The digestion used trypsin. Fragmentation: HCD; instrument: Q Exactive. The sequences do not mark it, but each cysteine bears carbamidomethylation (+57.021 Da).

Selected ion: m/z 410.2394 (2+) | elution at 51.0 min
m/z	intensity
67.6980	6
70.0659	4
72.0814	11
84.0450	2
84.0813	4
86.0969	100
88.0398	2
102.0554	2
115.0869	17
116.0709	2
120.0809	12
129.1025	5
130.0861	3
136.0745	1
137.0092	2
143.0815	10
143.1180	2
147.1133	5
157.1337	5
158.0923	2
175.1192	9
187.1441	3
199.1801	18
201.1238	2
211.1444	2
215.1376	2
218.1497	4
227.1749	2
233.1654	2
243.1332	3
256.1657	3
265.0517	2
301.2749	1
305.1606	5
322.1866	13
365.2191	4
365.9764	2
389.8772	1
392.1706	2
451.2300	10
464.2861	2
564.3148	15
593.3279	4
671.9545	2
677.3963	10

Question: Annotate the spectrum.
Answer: 175.12 [y1]; 322.19 [y2]; 451.23 [y3]; 564.31 [y4]; 677.40 [y5]; 143.08 [b2]; 256.17 [b3]; 158.09 [y1-NH3]; 305.16 [y2-NH3]; 115.09 [a2]; 199.18 [int. LL-CO]; 215.14 [int. LE-CO]; 227.17 [int. LL]; 243.13 [int. LE]; 84.05 [imm(E-H2O)]; 86.10 [imm(L/I)]; 102.06 [imm(E)]; 120.08 [imm(F)]

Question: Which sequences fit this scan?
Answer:
* AALLEFR (confidence 99%)